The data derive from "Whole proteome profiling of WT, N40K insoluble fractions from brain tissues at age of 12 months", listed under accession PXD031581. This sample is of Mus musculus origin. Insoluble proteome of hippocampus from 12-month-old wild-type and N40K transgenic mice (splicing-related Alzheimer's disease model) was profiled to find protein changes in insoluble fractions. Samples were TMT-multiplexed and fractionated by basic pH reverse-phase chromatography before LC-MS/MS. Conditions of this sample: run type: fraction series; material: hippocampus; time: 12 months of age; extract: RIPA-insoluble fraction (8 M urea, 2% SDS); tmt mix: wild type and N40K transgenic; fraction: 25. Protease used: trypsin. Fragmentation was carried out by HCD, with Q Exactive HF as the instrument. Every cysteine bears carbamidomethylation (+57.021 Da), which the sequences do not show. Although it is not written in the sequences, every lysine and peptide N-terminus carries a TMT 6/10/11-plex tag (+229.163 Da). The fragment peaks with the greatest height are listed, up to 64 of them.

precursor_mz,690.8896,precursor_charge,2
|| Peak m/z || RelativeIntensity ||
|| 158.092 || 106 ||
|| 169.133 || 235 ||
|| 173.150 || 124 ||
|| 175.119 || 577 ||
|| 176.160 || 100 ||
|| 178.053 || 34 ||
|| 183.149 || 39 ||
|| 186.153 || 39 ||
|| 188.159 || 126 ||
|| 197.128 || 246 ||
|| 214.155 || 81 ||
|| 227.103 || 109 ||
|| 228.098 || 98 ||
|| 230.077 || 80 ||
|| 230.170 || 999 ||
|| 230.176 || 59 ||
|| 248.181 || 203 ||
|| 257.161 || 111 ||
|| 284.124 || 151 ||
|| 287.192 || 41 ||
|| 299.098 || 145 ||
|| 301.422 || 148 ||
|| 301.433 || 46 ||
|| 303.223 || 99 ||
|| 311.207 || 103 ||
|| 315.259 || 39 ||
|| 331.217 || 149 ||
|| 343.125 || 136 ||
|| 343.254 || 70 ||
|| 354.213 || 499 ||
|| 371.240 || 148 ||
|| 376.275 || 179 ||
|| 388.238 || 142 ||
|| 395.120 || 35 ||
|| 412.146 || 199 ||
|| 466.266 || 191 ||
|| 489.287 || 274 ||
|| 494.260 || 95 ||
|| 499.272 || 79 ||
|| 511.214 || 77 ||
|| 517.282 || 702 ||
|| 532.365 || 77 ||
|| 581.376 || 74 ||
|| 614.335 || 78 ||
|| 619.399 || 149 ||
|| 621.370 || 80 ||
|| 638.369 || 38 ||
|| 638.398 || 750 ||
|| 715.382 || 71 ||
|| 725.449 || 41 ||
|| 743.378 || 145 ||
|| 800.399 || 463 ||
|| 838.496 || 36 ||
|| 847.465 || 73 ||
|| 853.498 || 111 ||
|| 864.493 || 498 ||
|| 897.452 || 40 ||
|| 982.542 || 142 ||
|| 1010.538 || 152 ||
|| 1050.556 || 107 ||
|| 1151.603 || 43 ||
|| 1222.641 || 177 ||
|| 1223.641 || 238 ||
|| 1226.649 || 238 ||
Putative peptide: TGEPEGPLPVR 99%
Chemical formula: C58[13C]4H102N15[15N]O19
Monoisotopic mass: 1379.7612 Da
Bonds covered: 9 of 10
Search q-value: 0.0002
Measured neutral mass: 1379.765 Da
Stretches of unproven order: P9-V10
Peaks accounted for: y1 = 175.119, y3 = 371.240, y5 = 581.376, y6 = 638.398, y8 = 864.493, y10 = 1050.556, b1 = 331.217, b2 = 388.238, b3 = 517.282, b4 = 614.335, b5 = 743.378, b6 = 800.399, b7 = 897.452, b8 = 1010.538, y1-NH3 = 158.092, y2-NH3 = 257.161, y3-NH3 = 354.213, y6-NH3 = 621.370, y8-NH3 = 847.465, b3-H2O = 499.272, a1 = 303.223, a3 = 489.287, a5 = 715.382, a8 = 982.542, internal-PV-CO = 169.133, internal-PV = 197.128, internal-EP = 227.103, internal-GEP = 284.124, internal-PEGPL = 494.260, intact tag = 230.170